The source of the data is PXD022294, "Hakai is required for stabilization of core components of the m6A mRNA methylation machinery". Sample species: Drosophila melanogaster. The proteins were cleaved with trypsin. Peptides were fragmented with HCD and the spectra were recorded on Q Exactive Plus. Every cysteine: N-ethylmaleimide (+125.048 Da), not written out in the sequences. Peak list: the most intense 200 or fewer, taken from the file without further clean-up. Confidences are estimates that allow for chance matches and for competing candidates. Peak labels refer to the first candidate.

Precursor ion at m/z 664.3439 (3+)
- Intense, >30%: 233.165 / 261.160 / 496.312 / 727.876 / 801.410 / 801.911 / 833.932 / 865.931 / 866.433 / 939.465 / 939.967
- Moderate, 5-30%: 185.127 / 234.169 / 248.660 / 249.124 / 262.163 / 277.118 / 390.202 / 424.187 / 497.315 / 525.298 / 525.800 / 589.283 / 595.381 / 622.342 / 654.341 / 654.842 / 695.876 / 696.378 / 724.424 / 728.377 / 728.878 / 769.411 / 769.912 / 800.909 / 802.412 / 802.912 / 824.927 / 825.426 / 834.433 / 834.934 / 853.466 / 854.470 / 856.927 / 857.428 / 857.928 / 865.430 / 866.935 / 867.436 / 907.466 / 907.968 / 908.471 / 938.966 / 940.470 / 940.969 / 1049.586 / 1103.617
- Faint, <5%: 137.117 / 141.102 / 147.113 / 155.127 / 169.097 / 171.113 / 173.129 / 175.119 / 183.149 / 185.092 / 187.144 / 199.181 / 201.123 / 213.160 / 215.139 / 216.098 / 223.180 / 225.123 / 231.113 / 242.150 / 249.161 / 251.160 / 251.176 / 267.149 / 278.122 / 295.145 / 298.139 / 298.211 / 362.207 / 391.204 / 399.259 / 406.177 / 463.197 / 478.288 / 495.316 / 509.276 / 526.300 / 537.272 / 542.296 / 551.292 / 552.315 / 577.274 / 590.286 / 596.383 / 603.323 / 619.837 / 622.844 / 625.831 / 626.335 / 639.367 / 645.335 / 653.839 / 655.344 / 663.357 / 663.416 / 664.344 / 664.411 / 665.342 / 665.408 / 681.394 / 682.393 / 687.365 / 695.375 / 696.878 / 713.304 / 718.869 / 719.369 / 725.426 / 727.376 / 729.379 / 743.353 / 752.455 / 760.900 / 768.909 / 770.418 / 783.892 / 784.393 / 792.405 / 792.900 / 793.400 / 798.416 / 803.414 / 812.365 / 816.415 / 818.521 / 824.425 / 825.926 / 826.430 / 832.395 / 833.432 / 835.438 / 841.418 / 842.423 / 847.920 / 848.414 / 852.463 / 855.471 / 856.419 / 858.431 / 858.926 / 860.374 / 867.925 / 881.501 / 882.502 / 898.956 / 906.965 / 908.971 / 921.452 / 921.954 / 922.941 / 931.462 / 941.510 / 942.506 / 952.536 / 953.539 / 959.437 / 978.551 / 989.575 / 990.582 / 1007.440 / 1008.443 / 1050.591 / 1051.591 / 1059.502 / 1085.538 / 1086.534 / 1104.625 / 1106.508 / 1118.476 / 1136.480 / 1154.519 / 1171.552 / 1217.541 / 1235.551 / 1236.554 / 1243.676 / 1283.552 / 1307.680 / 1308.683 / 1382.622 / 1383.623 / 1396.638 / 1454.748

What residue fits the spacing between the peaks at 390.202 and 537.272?
Between the peaks lies a gap of 147.070, matching phenylalanine (F), for which the residue mass is 147.068.

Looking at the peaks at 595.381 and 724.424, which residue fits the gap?
The gap equals 129.043 and corresponds to glutamate (E), which has a residue mass of 129.043.

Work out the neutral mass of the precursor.
The calculation (m/z − 1.00728) × 3 returns 1990.010 Da.

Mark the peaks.
y1+ = 185.127, y2+ = 298.211, y3+ = 399.259, y4+ = 496.312, y4++ = 248.660, y5+ = 595.381, y6+ = 724.424, y7+ = 853.466, y8+ = 989.575, y9+ = 1103.617, y9++ = 552.315, y10++ = 625.831, y11+ = 1307.680, y11++ = 654.341, y12+ = 1454.748, y12++ = 727.876, y13++ = 801.410, y14++ = 865.931, y15++ = 939.465, b2+ = 261.160, b3+ = 390.202, b4+ = 537.272, b11+ = 1396.638, y11-CH4SO+ = 1243.676, y11-CH4SO++ = 622.342, y11-H2O++ = 645.335, y12-CH4SO++ = 695.876, y12-H2O++ = 718.869, y12-NH3++ = 719.369, y13-CH4SO++ = 769.411, y13-H2O++ = 792.405, y13-NH3++ = 792.900, y14-CH4SO++ = 833.932, y14-H2O++ = 856.927, y15-CH4SO++ = 907.466, a2+ = 233.165, a3+ = 362.207, a4+ = 509.276, p+++ = 664.344, int TI-CO = 187.144, int TI = 215.139, int FE-CO = 249.124, int NK(+8.01) = 251.160, int FF-CO = 267.149, int FE = 277.118, int FF = 295.145, int FEF-H2O = 406.177, int FEF = 424.187, a2+ iso1 = 234.169, y4++ iso1 = 249.161, b2+ iso1 = 262.163, int FE iso1 = 278.122, b3+ iso1 = 391.204, y4+ iso1 = 497.315, y5+ iso1 = 596.383, y11-CH4SO++ iso1 = 622.844, y10++ iso1 = 626.335, y11++ iso1 = 654.842, y11++ iso2 = 655.344, y12-CH4SO++ iso1 = 696.378, y12-CH4SO++ iso2 = 696.878, y6+ iso1 = 725.426, y12++ iso1 = 728.377, y12++ iso2 = 728.878, y12++ iso3 = 729.379, y13-CH4SO++ iso1 = 769.912, y13-CH4SO++ iso2 = 770.418, y13-NH3++ iso1 = 793.400, y13++ iso1 = 801.911, y13++ iso2 = 802.412, y13++ iso3 = 802.912, y14-CH4SO++ iso1 = 834.433, y14-CH4SO++ iso2 = 834.934, y14-CH4SO++ iso3 = 835.438, y7+ iso1 = 854.470, y7+ iso2 = 855.471, y14-H2O++ iso1 = 857.428, y14-H2O++ iso2 = 857.928, y14-H2O++ iso3 = 858.431, y14++ iso1 = 866.433, y14++ iso2 = 866.935, y14++ iso3 = 867.436, y15-CH4SO++ iso1 = 907.968, y15-CH4SO++ iso2 = 908.471, y15-CH4SO++ iso3 = 908.971, y15++ iso1 = 939.967, y15++ iso2 = 940.470, y15++ iso3 = 940.969, y8+ iso1 = 990.582, y9+ iso1 = 1104.625, y11+ iso1 = 1308.683

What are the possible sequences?
IFEFFGM(+15.99)NK(+8.01)EEVPTIR(+10.01)
P(correct): 99%